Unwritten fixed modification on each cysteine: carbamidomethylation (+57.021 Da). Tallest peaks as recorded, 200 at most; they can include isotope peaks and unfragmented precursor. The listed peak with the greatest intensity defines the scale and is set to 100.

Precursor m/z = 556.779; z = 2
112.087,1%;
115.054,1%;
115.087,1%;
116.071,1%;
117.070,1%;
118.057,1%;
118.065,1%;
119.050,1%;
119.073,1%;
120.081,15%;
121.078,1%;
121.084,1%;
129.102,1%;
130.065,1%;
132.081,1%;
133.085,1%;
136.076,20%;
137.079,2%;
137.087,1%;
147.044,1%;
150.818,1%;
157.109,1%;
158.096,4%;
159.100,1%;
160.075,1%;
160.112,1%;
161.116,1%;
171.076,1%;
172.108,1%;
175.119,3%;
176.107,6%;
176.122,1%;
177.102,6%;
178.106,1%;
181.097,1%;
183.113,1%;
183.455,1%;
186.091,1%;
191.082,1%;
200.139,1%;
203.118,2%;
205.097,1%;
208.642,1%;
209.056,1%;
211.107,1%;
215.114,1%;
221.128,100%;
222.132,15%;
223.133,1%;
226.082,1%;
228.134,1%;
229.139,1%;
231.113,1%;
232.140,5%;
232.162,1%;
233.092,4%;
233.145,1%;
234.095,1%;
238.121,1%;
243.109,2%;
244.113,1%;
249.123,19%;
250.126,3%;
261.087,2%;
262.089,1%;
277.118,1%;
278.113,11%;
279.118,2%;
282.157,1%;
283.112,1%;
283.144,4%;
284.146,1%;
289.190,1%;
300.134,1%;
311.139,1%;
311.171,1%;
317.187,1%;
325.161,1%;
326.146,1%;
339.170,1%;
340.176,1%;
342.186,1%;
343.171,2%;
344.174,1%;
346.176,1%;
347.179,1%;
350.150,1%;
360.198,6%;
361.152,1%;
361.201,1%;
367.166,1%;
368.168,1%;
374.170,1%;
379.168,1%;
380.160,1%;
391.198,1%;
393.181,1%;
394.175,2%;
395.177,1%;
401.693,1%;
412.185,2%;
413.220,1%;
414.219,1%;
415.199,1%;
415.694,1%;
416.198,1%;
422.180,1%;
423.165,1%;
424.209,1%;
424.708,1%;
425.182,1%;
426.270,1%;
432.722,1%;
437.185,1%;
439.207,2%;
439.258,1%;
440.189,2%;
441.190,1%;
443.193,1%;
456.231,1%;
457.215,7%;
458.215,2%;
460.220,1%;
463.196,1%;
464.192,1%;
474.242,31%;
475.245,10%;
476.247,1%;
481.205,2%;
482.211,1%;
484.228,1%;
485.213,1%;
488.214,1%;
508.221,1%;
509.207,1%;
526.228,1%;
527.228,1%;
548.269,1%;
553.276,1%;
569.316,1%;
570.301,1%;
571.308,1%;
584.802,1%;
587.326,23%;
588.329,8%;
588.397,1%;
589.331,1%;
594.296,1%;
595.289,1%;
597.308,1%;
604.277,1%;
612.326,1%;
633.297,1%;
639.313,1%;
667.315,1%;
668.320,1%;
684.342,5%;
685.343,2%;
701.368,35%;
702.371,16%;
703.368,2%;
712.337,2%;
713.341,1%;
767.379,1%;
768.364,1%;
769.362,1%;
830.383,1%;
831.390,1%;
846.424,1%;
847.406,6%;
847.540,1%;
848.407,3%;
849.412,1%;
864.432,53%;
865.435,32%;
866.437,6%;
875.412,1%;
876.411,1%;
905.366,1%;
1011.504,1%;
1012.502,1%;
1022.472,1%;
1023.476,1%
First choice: TFYNINQGR
Estimated probability: 0.99
Other possibilities: none in contention
Molecular formula: C49H73N15O15
Protein match: Metallophosphoesterase domain-containing protein 1 (MPPED1, O15442)
Position in protein: 59-67
Organism: Homo sapiens
Neutral mass: 1111.543 Da
Order not shown by the fragments: none
Fragment annotation:
  112.09 Imm-R-NH3
  120.08 Imm-F
  121.08 Imm-F isotope
  136.08 Imm-Y
  137.08 Imm-Y isotope
  157.11 y1-H2O
  175.12 y1
  176.12 y1 isotope
  200.14 internal-NI-CO
  215.11 y2-NH3
  221.13 a2
  222.13 a2 isotope
  223.13 a2 2nd isotope
  228.13 internal-NI
  229.14 internal-NI isotope
  231.11 b2-H2O
  232.14 y2
  233.15 y2 isotope
  243.11 internal-NQ
  244.11 internal-NQ isotope
  249.12 b2
  250.13 b2 isotope
  278.11 internal-YN
  279.12 internal-YN isotope
  283.14 internal-FY-CO
  284.15 internal-FY-CO isotope
  311.14 internal-FY
  342.19 y3-H2O
  343.17 y3-NH3
  344.17 y3-NH3 isotope
  360.20 y3
  361.20 y3 isotope
  391.20 internal-YNI
  394.18 b3-H2O
  395.18 b3-H2O isotope
  412.19 b3
  424.21 y7-NH3++
  425.18 internal-FYN
  432.72 y7++
  456.23 y4-H2O
  457.22 y4-NH3
  458.22 y4-NH3 isotope
  474.24 y4
  475.25 y4 isotope
  476.25 y4 2nd isotope
  508.22 b4-H2O
  509.21 b4-NH3
  526.23 b4
  527.23 b4 isotope
  548.27 precursor-NH3++
  570.30 y5-NH3
  571.31 y5-NH3 isotope
  587.33 y5
  588.33 y5 isotope
  589.33 y5 2nd isotope
  639.31 b5
  684.34 y6-NH3
  685.34 y6-NH3 isotope
  701.37 y6
  702.37 y6 isotope
  703.37 y6 2nd isotope
  847.41 y7-NH3
  848.41 y7-NH3 isotope
  849.41 y7-NH3 2nd isotope
  864.43 y7
  865.44 y7 isotope
  866.44 y7 2nd isotope
  1011.50 y8
  1012.50 y8 isotope

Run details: Species of origin: Homo sapiens. MS/MS fragmentation: HCD.